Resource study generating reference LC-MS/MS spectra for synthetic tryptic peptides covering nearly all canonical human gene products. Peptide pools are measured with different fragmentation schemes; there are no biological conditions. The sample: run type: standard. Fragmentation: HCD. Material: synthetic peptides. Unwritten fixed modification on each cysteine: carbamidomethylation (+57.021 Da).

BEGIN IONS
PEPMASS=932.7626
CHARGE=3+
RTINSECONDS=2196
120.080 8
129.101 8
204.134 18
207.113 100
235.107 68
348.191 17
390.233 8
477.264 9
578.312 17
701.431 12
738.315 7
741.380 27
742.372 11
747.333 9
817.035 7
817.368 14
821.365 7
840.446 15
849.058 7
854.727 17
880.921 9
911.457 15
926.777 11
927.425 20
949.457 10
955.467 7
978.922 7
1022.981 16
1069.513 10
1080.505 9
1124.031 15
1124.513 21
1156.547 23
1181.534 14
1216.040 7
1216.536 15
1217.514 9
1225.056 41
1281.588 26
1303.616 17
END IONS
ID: SFLSDSDFHNSKQFSNDVYTSSVGK, high, 99%
Modifications: none | Calculated monoisotopic mass: 2795.2675 Da | Matched intensity: 82% | Bond coverage: 18 of 24 | Observed mass: 2795.266 Da
Peak identities: {"a2+": 207.113, "b2+": 235.107, "y22++": 1225.056, "y7+": 741.380, "y23++": 1281.588, "y11+": 1156.547, "y2+": 204.134, "y23+++": 854.727, "y6+": 578.312, "b3+": 348.191, "y12+": 1303.616, "y18++": 1022.981, "y8+": 840.446, "y22-NH3++": 1216.536, "y20++": 1124.031, "y22+++ 13C": 817.368, "y21++": 1181.534, "y17++": 949.457, "y10+": 1069.513, "b13++": 747.333, "y19++": 1080.505, "y16++": 880.921, "y5+": 477.264, "y4+": 390.233, "y1-H2O+": 129.101, "imm. F": 120.080, "y22-H2O++": 1216.040, "y9+": 955.467, "b17++": 978.922, "y22+++": 817.035}